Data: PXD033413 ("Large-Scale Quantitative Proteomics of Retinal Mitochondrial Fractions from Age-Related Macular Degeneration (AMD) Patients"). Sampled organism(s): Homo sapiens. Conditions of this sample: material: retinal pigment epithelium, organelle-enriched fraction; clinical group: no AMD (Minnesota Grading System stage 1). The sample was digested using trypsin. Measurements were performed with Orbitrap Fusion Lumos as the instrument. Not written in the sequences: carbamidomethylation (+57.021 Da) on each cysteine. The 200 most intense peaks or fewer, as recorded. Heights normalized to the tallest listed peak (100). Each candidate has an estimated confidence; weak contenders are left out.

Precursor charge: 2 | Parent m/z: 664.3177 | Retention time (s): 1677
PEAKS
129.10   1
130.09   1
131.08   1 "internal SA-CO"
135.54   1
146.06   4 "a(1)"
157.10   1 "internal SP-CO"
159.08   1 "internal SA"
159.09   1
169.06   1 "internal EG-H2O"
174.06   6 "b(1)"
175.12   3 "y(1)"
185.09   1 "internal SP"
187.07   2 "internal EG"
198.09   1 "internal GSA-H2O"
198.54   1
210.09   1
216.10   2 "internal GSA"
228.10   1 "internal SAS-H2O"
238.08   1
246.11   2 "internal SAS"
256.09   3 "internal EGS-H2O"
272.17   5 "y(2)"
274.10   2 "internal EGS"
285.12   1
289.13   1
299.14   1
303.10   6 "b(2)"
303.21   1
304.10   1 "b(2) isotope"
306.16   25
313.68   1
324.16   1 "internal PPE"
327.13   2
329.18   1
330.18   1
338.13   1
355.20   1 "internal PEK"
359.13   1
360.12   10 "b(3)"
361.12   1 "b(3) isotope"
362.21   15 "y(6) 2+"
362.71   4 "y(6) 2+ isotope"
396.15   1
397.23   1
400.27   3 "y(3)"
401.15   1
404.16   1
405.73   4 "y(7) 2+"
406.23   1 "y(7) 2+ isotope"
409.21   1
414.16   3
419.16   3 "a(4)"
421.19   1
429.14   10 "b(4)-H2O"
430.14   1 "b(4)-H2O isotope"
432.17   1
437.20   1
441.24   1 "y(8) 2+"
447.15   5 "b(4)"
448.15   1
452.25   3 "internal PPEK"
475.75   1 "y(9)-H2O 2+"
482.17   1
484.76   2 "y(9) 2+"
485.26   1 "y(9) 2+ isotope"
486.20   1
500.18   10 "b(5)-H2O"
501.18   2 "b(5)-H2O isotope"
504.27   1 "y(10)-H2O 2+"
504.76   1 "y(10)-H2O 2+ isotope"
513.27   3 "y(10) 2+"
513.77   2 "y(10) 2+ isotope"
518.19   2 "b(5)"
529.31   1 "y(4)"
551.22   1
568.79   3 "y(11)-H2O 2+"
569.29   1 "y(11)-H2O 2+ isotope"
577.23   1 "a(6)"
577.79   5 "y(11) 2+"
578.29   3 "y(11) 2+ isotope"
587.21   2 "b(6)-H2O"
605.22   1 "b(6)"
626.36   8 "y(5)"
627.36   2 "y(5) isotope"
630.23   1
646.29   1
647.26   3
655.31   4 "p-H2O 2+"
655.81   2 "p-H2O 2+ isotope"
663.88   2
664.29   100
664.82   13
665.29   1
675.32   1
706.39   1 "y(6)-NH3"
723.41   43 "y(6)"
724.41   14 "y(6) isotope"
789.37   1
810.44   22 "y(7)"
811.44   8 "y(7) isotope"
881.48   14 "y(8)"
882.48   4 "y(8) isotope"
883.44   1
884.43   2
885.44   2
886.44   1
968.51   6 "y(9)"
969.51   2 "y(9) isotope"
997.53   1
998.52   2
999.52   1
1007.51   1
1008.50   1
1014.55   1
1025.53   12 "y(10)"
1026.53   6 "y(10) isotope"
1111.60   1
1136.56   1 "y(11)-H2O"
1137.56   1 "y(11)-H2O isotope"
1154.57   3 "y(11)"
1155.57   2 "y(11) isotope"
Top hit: (ac)-MEGSASPPEKPR [near certain]
Precursor mass error: -2.2 ppm
Matched intensity: 62%
Cleavages seen: 11 of 11
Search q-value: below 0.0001
Source protein: Proton-coupled folate transporter (SLC46A1, Q96NT5)
Residues whose order the peaks leave open: none